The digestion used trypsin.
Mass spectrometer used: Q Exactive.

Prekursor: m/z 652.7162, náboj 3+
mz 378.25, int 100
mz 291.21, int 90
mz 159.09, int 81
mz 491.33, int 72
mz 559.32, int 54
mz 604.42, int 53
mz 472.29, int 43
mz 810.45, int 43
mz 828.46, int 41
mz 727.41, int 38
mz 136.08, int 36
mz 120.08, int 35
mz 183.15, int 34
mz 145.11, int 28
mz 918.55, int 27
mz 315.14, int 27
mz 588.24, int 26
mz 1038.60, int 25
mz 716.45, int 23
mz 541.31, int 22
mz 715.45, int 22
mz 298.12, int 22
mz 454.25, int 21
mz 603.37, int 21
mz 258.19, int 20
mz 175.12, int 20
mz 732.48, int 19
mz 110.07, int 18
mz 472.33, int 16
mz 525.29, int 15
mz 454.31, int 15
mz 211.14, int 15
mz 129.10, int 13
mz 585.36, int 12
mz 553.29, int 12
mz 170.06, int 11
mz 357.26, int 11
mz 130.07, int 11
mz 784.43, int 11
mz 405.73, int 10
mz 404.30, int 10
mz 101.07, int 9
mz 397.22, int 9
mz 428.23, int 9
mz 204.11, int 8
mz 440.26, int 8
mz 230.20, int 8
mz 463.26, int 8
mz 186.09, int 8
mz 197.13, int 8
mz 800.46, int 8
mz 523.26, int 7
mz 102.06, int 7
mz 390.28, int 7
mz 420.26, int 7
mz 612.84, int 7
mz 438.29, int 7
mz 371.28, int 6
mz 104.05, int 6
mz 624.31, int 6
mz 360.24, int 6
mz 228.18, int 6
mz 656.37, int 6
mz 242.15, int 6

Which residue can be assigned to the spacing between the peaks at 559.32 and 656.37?
Delta = 97.05; match: proline (P) (residue mass 97.05).

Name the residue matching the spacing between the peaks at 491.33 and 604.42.
Measured gap 113.09 versus residue mass 113.08: a match to leucine or isoleucine (L/I).

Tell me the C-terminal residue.
K = lysine.

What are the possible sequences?
1. (itraq4)-LVDSPATPIWQLISK(itraq4)	0.99

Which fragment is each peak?
291.21 = y1; 378.25 = y2; 491.33 = y3; 604.42 = y4; 732.48 = y5; 918.55 = y6; 258.19 = b1; 357.26 = b2; 472.29 = b3; 559.32 = b4; 656.37 = b5; 727.41 = b6; 828.46 = b7; 1038.60 = b9; 360.24 = y2-H2O; 715.45 = y5-NH3; 541.31 = b4-H2O; 810.45 = b7-H2O; 230.20 = a1; 800.46 = a7; 183.15 = int(PI-CO); 211.14 = int(PI); 242.15 = int(QL); 315.14 = int(WQ); 397.22 = int(PIW); 428.23 = int(IWQ); 101.07 = imm Q; 159.09 = imm W; 145.11 = tag ion

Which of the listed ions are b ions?
b1, b2, b3, b4, b5, b6, b7 and b9.

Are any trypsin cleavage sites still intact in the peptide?
Zero.